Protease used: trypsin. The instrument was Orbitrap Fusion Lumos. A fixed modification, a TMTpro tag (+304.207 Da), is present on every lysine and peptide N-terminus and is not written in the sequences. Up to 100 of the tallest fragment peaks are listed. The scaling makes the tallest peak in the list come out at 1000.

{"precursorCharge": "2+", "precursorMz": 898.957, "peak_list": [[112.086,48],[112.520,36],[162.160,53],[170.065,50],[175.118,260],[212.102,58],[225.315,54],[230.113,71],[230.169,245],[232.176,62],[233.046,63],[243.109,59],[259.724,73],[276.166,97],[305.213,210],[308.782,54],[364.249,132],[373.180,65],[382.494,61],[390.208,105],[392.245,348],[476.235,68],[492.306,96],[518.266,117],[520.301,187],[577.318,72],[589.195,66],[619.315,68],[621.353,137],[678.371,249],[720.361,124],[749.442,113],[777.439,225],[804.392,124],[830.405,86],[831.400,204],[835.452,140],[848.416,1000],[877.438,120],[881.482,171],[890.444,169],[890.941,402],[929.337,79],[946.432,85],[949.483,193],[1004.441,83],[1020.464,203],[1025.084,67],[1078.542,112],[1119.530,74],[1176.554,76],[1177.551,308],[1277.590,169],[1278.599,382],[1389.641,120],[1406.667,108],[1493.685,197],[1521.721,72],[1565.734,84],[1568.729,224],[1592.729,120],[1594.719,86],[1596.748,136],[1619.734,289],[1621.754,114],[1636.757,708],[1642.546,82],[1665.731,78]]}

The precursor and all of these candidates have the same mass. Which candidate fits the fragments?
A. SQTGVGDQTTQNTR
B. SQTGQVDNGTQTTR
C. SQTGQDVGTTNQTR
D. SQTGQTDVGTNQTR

A. How many b and y ions does each candidate match? 18 for A, 10 for B, 13 for C and 13 for D.

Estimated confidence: 99%
Interpreted peaks:
175.118,y1
276.166,y2
390.208,y3
518.266,y4
619.315,y5
720.361,y6
848.416,y7
1020.464,y9
1119.530,y10
1176.554,y11
1277.590,y12
392.245,b1
520.301,b2
621.353,b3
678.371,b4
777.439,b5
949.483,b7
1521.721,b12
373.180,y3-17
830.405,y7-18
831.400,y7-17
364.249,a1
492.306,a2
749.442,a5
890.444,parent-17^2
212.102,int. QT-18
230.113,int. QT
243.109,int. QN
112.086,imm. R-17
305.213,intact tag